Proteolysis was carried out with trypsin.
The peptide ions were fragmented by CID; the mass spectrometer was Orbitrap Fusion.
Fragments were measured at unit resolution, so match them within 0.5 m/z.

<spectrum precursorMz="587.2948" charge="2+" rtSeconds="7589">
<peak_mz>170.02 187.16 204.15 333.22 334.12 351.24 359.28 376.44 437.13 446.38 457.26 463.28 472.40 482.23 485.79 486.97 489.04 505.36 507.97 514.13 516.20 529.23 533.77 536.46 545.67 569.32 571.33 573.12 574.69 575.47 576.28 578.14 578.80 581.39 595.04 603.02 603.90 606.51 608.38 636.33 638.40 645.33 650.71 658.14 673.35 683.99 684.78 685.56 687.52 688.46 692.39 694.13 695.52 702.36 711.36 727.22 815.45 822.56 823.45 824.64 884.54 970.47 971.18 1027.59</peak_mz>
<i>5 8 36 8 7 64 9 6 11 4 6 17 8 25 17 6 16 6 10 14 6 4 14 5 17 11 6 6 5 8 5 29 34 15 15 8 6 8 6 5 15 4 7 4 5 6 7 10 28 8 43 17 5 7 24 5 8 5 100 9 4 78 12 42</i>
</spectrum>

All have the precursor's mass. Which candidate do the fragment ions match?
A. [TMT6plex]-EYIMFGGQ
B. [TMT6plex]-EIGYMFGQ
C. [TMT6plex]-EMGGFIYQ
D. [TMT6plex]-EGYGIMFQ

Selected: B, [TMT6plex]-EIGYMFGQ. For the b and y ions, the match counts are 5 for A, 13 for B, 5 for C and 6 for D.

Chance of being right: 0.99
Annotation: y2 (204.15) | y3 (351.24) | y4 (482.23) | y5 (645.33) | y6 (702.36) | y7 (815.45) | b1 (359.28) | b2 (472.40) | b3 (529.23) | b4 (692.39) | b5 (823.45) | b6 (970.47) | b7 (1027.59) | y2-NH3 (187.16) | y3-H2O (333.22) | precursor-H2O(2+) (578.14) | b5 M+1 (824.64)